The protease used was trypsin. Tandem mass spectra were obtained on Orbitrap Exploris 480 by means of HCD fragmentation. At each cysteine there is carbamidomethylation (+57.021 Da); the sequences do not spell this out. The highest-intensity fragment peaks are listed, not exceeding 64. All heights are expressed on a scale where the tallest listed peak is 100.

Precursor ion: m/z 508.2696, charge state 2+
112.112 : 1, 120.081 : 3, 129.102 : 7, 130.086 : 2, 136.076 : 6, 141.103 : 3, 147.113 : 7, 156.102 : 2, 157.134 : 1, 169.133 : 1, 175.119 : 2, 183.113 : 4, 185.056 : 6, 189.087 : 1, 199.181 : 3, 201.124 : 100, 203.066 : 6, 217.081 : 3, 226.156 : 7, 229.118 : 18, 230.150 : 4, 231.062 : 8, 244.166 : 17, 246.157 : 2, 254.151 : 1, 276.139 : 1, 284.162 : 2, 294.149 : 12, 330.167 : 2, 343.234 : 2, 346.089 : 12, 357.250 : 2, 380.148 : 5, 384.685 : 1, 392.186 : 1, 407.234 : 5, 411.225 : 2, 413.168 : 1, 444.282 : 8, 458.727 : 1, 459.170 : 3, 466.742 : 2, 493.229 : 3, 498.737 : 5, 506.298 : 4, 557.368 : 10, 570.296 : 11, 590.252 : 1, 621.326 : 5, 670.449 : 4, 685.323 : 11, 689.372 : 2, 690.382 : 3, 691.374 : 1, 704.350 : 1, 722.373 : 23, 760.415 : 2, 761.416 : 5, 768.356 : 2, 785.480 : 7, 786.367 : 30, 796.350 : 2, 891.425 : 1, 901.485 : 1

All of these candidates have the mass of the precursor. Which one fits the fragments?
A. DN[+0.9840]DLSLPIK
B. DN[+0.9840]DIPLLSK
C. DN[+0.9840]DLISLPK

Answer: C, DN[+0.9840]DLISLPK.

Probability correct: 98%
Assignments:
m/z 244.166: y2
m/z 346.089: b3
m/z 557.368: y5
m/z 231.062: b2
m/z 444.282: y4
m/z 129.102: y1-H2O
m/z 785.480: y7
m/z 226.156: y2-H2O
m/z 147.113: y1
m/z 203.066: a2
m/z 670.449: y6
m/z 459.170: b4
m/z 130.086: y1-NH3
m/z 357.250: y3